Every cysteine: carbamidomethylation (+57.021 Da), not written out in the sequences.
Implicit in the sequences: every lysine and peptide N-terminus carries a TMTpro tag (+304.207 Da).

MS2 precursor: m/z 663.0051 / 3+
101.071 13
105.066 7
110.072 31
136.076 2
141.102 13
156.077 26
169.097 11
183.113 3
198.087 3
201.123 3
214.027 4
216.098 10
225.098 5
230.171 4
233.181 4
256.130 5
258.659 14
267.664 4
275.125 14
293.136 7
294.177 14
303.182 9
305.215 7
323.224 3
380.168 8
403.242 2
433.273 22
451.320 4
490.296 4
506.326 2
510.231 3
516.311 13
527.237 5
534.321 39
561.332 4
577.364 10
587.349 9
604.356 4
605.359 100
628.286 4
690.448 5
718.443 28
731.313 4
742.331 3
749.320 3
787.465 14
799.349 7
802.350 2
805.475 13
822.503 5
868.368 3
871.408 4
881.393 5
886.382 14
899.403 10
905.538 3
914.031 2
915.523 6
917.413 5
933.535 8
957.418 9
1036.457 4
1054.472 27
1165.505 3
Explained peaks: 156.077 [y1 +H] | 293.136 [y2 +H] | 380.168 [y3 +S] | 527.237 [y4 +F] | 628.286 [y5 +T] | 742.331 [y6 +N] | 799.349 [y7 +G] | 886.382 [y8 +S] | 957.418 [y9 +A] | 1054.472 [y10 +P] | 433.273 [b1 +Q] | 534.321 [b2 +T] | 605.359 [b3 +A] | 718.443 [b4 +I] | 805.475 [b5 +S] | 933.535 [b6 +Q] | 275.125 [y2-H2O] | 868.368 [y8-H2O] | 1036.457 [y10-H2O] | 1165.505 [y11-NH3] | 516.311 [b2-H2O] | 587.349 [b3-H2O] | 787.465 [b5-H2O] | 915.523 [b6-H2O] | 506.326 [a2] | 577.364 [a3] | 690.448 [a4] | 905.538 [a6] | 141.102 [internal PA-CO] | 169.097 [internal PA] | 183.113 [internal IS-H2O] | 198.087 [internal SQ-H2O] | 201.123 [internal IS] | 216.098 [internal SQ] | 225.098 [internal SH] | 256.130 [internal PAS] | 101.071 [immonium Q] | 110.072 [immonium H] | 305.215 [tag ion]
Proposed sequence: QTAISQPASGNTFSHH
Confidence: very high, 99%
Also possible: n/a
Mods: only the fixed ones
Molecular formula: C79[13C]7H132N24[15N]2O28
Share of listed intensity explained: 80%
Cleavages seen: 15 of 15
Source protein: Ubiquitin-associated protein 2-like (UBAP2L, Q14157)
Residues: 321-336
Measured neutral mass: 1985.993 Da
Order not fixed by the main ion series: none

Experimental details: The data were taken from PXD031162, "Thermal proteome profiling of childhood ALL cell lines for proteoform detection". Source species: Homo sapiens. Sample conditions: material: cells; health: childhood B cell precursor acute lymphoblastic leukemia; extract: soluble protein after heat treatment; fraction: 55. Enzymatic digestion was performed using trypsin. Mass spectrometer Q Exactive HF, fragmentation HCD.